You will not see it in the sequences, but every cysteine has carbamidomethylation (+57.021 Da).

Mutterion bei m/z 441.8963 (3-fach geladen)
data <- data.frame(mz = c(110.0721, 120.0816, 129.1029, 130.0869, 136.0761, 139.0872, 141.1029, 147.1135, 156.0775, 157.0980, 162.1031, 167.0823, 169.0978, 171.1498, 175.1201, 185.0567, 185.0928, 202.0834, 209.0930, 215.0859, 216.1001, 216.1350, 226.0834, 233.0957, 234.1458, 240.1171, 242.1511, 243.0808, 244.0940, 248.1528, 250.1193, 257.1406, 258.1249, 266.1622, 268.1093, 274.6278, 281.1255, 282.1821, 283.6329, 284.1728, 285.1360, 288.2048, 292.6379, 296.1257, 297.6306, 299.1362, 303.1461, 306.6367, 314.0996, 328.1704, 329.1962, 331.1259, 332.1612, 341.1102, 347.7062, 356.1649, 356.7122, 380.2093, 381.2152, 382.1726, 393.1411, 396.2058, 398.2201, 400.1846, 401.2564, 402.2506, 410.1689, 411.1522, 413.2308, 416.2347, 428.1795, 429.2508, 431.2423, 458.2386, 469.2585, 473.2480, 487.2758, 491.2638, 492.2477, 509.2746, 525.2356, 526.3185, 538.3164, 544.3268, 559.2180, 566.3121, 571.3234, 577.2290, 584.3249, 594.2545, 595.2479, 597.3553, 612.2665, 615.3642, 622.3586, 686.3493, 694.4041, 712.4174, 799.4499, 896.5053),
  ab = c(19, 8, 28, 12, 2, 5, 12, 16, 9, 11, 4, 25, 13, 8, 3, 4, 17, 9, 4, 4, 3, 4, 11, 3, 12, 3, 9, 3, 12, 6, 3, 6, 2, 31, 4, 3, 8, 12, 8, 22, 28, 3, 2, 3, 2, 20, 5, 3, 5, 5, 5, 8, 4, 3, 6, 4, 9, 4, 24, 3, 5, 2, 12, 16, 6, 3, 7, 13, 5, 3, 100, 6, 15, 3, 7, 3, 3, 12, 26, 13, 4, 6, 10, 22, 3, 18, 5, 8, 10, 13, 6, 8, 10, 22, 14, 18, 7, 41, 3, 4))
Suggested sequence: PSNEPSPALFHK
How sure: 99%
Modified residues: none
Chemical formula: C60H90N16O18
Precursor mass error: +3.9 ppm
Intensity explained: 65%
Backbone bonds with an ion: 10 of 11
Source protein: Histone-lysine N-methyltransferase SMYD1 (SMYD1, Q8NB12)
Protein positions: 477-488
Taxon: Homo sapiens
Neutral mass: 1322.667 Da
Identified fragments:
- b4, 428.1795
- y6, 712.4174
- y2-H2O, 266.1622
- int. FH, 285.1360
- y1-H2O, 129.1029
- b2-H2O, 167.0823
- y5, 615.3642
- y4, 544.3268
- y2, 284.1728
- b3, 299.1362
- imm. H, 110.0721
- int. PALFH, 566.3121
- b2, 185.0928
- a4, 400.1846
- y1, 147.1135
- y3, 431.2423
- int. PA, 169.0978
- b6-H2O, 594.2545
- b4-NH3, 411.1522
- int. NE, 244.0940
- int. PA-CO, 141.1029
- y1-NH3, 130.0869
- int. LFH, 398.2201
- int. PAL, 282.1821
- int. NE-H2O, 226.0834
- a2, 157.0980
- b6, 612.2665
- int. SN, 202.0834
- y6²⁺, 356.7122
- imm. F, 120.0816
- b3-H2O, 281.1255
- int. SNE, 331.1259
- b4-H2O, 410.1689
- int. ALFH, 469.2585
- y4-H2O, 526.3185
- int. FH-CO, 257.1406
- int. PALF, 429.2508
- y3-H2O, 413.2308
- b5, 525.2356
- y8, 896.5053
- int. NE-CO, 216.1001
- y7, 799.4499

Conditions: The biological source of the sample is Homo sapiens. The peptide ions were fragmented by HCD.